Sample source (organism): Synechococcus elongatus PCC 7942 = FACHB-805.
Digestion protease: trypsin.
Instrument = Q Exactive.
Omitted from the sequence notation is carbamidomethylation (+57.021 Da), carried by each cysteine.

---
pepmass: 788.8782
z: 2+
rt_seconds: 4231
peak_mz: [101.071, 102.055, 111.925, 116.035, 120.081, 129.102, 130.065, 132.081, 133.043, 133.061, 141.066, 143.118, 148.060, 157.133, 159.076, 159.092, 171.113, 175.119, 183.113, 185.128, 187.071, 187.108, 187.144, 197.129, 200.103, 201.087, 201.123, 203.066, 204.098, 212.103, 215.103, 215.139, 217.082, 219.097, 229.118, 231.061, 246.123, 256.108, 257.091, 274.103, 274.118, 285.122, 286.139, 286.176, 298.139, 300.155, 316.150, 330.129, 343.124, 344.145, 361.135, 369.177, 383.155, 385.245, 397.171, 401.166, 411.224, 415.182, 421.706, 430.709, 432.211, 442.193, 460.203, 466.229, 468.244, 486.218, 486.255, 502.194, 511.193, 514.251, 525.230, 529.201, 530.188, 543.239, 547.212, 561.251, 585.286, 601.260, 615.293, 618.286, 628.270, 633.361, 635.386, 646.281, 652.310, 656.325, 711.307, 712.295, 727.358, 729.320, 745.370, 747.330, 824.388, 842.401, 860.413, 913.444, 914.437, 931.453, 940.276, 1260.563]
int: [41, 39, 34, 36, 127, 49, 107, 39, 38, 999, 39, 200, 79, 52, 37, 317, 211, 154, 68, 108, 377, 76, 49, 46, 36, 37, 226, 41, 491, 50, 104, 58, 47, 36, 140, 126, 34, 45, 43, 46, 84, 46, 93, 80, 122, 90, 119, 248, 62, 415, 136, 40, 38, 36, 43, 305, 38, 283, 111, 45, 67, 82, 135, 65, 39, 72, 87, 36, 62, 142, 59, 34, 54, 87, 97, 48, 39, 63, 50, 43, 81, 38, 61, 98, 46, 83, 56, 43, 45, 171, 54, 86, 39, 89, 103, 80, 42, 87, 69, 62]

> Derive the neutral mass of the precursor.
The calculation (m/z − 1.00728) × 2 returns 1575.742 Da.

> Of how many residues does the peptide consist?
Residues: 15.

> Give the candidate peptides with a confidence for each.
WSGTDVTIAVDDLAN, 99%

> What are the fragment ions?
y1 133.061 | y2 204.098 | y4 432.211 | b2 274.118 | b5 547.212 | b6 646.281 | b7 747.330 | b8 860.413 | b9 931.453 | b12 1260.563 | y1-NH3 116.035 | y2-NH3 187.071 | y3-NH3 300.155 | y4-NH3 415.182 | b2-H2O 256.108 | b5-H2O 529.201 | b6-H2O 628.270 | b7-H2O 729.320 | b8-H2O 842.401 | b9-H2O 913.444 | a2 246.123 | a6 618.286 | int(GTD) 274.103 | int(AVD) 286.139 | int(TIA) 286.176 | int(TDV-H2O) 298.139 | int(TDV) 316.150 | int(VDD) 330.129 | int(DDL) 344.145 | int(SGTD) 361.135 | int(VTIA) 385.245 | int(AVDD) 401.166 | immonium W 159.092

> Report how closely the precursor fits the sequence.
Computed m/z 788.8781, giving +0.1 ppm error.

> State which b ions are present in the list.
b2, b5, b6, b7, b8, b9 and b12.

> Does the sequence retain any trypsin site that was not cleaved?
Missed sites: 0.